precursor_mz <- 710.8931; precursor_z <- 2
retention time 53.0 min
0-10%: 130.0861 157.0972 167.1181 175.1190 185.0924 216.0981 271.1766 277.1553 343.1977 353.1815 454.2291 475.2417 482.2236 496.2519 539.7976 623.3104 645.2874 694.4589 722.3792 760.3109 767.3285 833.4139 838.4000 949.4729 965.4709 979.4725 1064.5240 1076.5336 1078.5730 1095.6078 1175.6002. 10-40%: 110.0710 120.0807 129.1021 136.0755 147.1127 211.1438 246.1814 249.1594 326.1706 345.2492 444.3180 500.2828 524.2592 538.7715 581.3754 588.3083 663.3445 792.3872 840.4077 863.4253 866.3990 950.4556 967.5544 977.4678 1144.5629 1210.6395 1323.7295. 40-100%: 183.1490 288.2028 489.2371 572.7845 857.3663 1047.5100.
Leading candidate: PLDQGSELHVVVK
Match probability: 99%
Modifications: none; Chemical formula: C63H105N17O20; Mass error: -0.4 ppm; Protein match: Dysferlin (DYSF, O75923); Observed mass: 1419.772 Da; Stretches of unproven order: G5-E7
Interpreted peaks:
- 147.1127: y_1
- 246.1814: y_2
- 345.2492: y_3
- 444.3180: y_4
- 581.3754: y_5
- 694.4589: y_6
- 967.5544: y_9
- 1095.6078: y_10
- 1210.6395: y_11
- 1323.7295: y_12
- 211.1438: b_2
- 326.1706: b_3
- 454.2291: b_4
- 840.4077: b_8
- 977.4678: b_9
- 489.2371: b_9++
- 1076.5336: b_10
- 538.7715: b_10++
- 1175.6002: b_11
- 588.3083: b_11++
- 129.1021: y_1-H2O
- 130.0861: y_1-NH3
- 539.7976: y_10-NH3++
- 183.1490: a_2
- 949.4729: a_9
- 110.0710: imm H

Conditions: Derived from Homo sapiens. Sample details: clinical group: histologically normal; time: adult; material: urinary bladder; extract: basic reversed-phase peptide fractionation; method: basic reversed-phase fractionation, LTQ Orbitrap Elite; fraction: 09. Acquired with HCD fragmentation.